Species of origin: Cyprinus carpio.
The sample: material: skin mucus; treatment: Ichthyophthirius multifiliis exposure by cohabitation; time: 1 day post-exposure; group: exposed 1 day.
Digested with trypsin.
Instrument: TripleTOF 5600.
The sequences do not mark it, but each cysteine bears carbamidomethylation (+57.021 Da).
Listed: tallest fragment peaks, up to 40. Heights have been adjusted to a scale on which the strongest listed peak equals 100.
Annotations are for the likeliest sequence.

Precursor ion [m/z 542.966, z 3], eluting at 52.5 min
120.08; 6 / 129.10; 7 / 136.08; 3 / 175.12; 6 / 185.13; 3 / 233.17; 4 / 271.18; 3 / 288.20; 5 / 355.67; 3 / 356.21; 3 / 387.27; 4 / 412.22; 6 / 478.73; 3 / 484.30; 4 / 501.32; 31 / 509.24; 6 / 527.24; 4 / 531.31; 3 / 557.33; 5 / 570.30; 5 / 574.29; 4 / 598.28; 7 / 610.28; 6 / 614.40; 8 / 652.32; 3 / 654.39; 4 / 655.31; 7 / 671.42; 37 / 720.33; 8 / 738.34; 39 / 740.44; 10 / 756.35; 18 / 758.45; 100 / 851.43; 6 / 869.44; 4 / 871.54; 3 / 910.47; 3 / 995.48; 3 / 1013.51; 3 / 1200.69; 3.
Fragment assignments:
175.12 → y(1)
271.18 → y(2)-NH3
288.20 → y(2)
387.27 → y(3)
412.22 → b(4)
478.73 → b(10)^2
484.30 → y(4)-NH3
501.32 → y(4)
509.24 → b(5)-H2O
527.24 → b(5)
598.28 → b(6)
614.40 → y(5)
654.39 → y(6)-NH3
655.31 → b(7)
671.42 → y(6)
738.34 → b(8)-H2O
740.44 → y(7)-H2O
756.35 → b(8)
758.45 → y(7)
851.43 → b(9)-H2O
869.44 → b(9)
871.54 → y(8)
995.48 → b(11)-H2O
Best candidate: [-17.0265]-QATKDAGTISGLNVLR 0.99
Mods: cyclisation to pyroglutamate on the N-terminus | Chemical formula: C69H119N21O24 | Intensity explained: 81% | Backbone bonds with an ion: 12 of 15 | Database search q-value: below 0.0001